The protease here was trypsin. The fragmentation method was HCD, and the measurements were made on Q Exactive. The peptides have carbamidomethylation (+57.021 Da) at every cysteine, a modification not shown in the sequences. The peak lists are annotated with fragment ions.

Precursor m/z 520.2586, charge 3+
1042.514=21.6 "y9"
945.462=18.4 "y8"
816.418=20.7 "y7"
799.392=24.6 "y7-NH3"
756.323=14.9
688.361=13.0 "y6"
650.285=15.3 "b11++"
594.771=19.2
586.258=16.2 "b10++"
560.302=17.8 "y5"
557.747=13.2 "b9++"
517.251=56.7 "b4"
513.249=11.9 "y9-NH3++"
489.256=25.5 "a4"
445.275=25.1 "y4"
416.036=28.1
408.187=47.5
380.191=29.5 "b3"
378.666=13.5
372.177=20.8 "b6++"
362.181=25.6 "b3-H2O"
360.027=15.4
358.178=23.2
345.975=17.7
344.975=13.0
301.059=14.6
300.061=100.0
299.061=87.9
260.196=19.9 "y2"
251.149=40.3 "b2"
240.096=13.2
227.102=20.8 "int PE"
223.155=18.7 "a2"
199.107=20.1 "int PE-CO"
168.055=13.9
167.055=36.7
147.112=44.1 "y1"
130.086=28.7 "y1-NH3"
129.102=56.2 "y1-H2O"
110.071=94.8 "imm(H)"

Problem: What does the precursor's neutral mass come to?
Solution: It is 1557.754 Da, since (m/z − 1.00728) × 3 gives that value.

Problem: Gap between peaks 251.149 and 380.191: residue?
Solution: Measured gap 129.042 versus residue mass 129.043: a match to glutamate (E).

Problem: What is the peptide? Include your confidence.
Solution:
1. HLEHPEQQDGQLK (confidence 99%)